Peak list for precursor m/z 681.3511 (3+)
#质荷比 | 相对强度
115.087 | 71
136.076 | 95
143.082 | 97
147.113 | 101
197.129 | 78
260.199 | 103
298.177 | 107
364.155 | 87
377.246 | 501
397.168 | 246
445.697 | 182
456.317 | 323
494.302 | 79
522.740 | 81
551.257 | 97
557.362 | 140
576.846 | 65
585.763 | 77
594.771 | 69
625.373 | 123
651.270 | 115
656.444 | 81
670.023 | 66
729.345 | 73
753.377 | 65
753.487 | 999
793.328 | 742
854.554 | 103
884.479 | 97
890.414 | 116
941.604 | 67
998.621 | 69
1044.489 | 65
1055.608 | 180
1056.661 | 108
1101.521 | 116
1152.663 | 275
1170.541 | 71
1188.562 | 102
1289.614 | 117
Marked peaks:
147.113,y1
260.199,y2
456.317,y4
557.362,y5
656.444,y6
753.487,y7
377.246,y7(2+)
1055.608,y11
1152.663,y12
576.846,y12(2+)
625.373,y13(2+)
143.082,b2
793.328,b8
397.168,b8(2+)
445.697,b9(2+)
522.740,b11(2+)
594.771,b13(2+)
585.763,b13-18(2+)
115.087,a2
197.129,PV internal
298.177,TPV internal
494.302,PVTPV internal
Interpretation: AAPHPM(+15.99)DGPPGGSTPVTPVIK
Chance of being right: 99%
Calculated monoisotopic mass: 2041.0303 Da | Precursor error: +0.6 ppm | Intensity explained: 74% | Backbone bonds with an ion: 12 of 20 | Measured neutral mass: 2041.031 Da

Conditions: organism=Homo sapiens. Dissociation method: HCD.